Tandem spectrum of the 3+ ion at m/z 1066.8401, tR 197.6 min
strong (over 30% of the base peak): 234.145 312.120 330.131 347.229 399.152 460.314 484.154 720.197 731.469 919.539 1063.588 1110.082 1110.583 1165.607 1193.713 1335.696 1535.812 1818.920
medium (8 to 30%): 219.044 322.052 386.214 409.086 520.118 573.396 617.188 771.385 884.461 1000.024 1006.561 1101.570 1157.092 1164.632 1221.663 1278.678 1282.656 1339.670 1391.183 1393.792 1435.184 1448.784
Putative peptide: SESC(+57.02)DC(+57.02)LQGFQLTHSLGGGTGSGMGTLLISK
Estimated confidence: almost certain
PTMs: carbamidomethylation on C4 and carbamidomethylation on C6
Calculated monoisotopic mass: 3197.4791 Da
Share of listed intensity explained: 54%
Bond coverage: 15 of 30
Annotated peaks: 234.145 (y2), 347.229 (y3), 460.314 (y4), 573.396 (y5), 731.469 (y7), 919.539 (y9), 1006.561 (y10), 1063.588 (y11), 1101.570 (y23-NH3++), 1110.082 (y23++), 1110.583 (y23++ iso1), 1164.632 (y12), 1165.607 (y24-NH3++), 1221.663 (y13), 1278.678 (y14), 1335.696 (y15), 1448.784 (y16), 1535.812 (y17)

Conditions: This sample is of Homo sapiens origin. The sample: material: colon mucosa biopsy; clinical group: rheumatoid arthritis, gastrointestinal healthy; method: label-free LC-MS/MS, Q Exactive Plus, positive DDA. Ion dissociation was performed by HCD.